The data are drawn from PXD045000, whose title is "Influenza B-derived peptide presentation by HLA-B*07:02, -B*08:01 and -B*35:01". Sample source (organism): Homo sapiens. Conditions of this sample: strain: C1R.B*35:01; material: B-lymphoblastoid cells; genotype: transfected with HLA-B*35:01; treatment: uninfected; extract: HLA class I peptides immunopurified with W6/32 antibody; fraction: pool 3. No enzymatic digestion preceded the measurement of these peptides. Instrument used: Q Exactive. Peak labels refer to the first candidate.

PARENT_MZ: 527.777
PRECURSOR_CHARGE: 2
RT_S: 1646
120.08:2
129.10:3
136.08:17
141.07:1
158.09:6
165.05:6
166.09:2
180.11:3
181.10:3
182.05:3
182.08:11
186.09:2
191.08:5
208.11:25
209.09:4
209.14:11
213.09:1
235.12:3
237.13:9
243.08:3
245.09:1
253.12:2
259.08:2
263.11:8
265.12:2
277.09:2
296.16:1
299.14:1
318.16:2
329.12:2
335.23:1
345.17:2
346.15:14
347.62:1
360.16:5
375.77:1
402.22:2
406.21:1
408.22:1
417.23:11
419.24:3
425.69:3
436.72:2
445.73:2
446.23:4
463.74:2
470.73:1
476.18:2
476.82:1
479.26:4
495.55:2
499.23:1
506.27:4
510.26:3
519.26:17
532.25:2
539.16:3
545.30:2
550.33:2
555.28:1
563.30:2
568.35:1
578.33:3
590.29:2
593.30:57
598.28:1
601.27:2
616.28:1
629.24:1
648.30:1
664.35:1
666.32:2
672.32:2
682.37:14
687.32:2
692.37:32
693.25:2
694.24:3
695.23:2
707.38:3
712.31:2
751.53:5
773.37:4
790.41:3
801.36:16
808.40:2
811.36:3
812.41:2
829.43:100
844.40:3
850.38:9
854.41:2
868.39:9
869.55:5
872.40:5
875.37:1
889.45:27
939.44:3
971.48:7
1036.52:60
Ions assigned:
m/z 166.09: y1
m/z 419.24: y3
m/z 506.27: y4
m/z 593.30: y5
m/z 692.37: y6
m/z 829.43: y7
m/z 463.74: y8++
m/z 402.22: y3-NH3
m/z 812.41: y7-NH3
m/z 406.21: y7-H2O++
m/z 208.11: b2-H2O
m/z 209.09: b2-NH3
m/z 345.17: b3-H2O
m/z 346.15: b3-NH3
m/z 532.25: b5-NH3
m/z 436.72: b8-NH3++
m/z 519.26: p-NH3++
m/z 209.14: internal HV-CO
m/z 235.12: internal PH
m/z 237.13: internal HV
m/z 120.08: Imm-F
Assignment: QPHVSSPRF 99%
PTMs: none | Monoisotopic mass: 1053.5356 Da | Bonds covered: 7 of 8 | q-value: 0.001 | Measured neutral mass: 1053.539 Da | Residues the ladder does not order: P7-R8